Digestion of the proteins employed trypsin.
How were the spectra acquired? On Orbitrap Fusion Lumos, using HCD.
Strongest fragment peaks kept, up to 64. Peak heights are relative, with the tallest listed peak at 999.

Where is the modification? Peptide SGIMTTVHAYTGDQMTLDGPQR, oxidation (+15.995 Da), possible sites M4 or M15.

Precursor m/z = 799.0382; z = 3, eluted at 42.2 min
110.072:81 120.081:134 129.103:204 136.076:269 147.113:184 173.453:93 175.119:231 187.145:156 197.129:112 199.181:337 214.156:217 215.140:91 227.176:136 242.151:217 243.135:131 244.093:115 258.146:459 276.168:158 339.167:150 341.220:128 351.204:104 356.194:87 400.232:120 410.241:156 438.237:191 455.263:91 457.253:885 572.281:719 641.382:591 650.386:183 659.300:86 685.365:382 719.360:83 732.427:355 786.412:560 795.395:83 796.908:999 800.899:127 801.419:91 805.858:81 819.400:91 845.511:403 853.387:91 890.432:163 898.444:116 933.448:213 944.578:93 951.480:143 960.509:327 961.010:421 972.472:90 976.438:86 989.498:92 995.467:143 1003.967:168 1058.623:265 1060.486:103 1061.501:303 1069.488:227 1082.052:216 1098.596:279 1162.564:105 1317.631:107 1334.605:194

With the modification at M15, the peptide reads SGIMTTVHAYTGDQM(ox)TLDGPQR. M15 fits y8 at 933.448, y18^2 at 1003.967 and b13 at 1334.605; the alternative, M4, fails to.

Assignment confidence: very high
Labelled peaks:
* 175.12 = y1
* 400.23 = y3
* 457.25 = y4
* 572.28 = y5
* 685.37 = y6
* 786.41 = y7
* 933.45 = y8
* 853.39 = y15^2
* 1003.97 = y18^2
* 1069.49 = y19^2
* 258.15 = b3
* 898.44 = b9
* 1162.56 = b11
* 1334.61 = b13
* 1060.49 = y19-H2O^2
* 110.07 = imm(H)
* 136.08 = imm(Y)